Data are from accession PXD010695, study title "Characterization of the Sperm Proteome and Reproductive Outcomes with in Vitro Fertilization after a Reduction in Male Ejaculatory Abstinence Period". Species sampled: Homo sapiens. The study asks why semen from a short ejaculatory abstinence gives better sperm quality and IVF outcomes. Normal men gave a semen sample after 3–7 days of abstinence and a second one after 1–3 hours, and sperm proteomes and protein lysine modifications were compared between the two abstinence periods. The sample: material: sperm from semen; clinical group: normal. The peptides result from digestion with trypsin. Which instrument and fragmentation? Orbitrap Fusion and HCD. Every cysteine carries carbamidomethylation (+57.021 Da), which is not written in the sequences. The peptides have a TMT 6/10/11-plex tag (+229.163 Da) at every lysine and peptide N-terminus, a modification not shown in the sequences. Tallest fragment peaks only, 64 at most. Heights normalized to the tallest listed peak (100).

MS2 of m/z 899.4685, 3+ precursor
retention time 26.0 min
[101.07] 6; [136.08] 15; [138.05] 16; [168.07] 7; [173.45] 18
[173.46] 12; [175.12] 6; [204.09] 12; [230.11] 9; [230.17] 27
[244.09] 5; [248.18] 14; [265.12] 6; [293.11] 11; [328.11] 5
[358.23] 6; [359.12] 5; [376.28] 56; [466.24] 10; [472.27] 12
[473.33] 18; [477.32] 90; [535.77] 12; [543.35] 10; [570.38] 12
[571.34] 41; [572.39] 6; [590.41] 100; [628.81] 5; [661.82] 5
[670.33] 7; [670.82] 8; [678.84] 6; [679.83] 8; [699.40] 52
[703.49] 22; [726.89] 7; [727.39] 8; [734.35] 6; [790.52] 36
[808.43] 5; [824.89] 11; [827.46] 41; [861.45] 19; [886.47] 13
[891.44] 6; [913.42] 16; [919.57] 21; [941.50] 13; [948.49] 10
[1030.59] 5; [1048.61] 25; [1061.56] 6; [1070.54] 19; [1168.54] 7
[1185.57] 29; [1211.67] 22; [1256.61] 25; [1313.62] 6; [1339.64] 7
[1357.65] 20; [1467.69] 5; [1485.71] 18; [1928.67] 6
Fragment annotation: 101.07 is imm Q, 136.08 is imm Y, 230.11 is TQ internal, 230.17 is intact tag, 244.09 is NE internal, 265.12 is YE-CO internal, 293.11 is YE internal, 358.23 is b1, 359.12 is NED internal, 376.28 is y1, 472.27 is b2, 477.32 is y2, 543.35 is a3, 571.34 is b3, 572.39 is y3-H2O, 590.41 is y3, 699.40 is b4, 703.49 is y4, 790.52 is y5, 827.46 is b5, 919.57 is y6, 941.50 is b6, 1030.59 is y7-H2O, 1048.61 is y7, 1070.54 is b7, 1168.54 is b8-NH3, 1185.57 is b8, 1211.67 is y8, 1256.61 is b9, 1339.64 is b10-H2O, 1357.65 is b10, 1485.71 is b11
Peptide call: QNVQQNEDATQYEESILTK
Assignment confidence: 99%
PTMs: only the fixed ones | Calculated mass: 2695.3706 Da | Cleavages seen: 18 of 18 | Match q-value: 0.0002 | Source protein: Radial spoke head 10 homolog B (RSPH10B, P0C881) | Location: 62-80 | Residues whose order the peaks leave open: none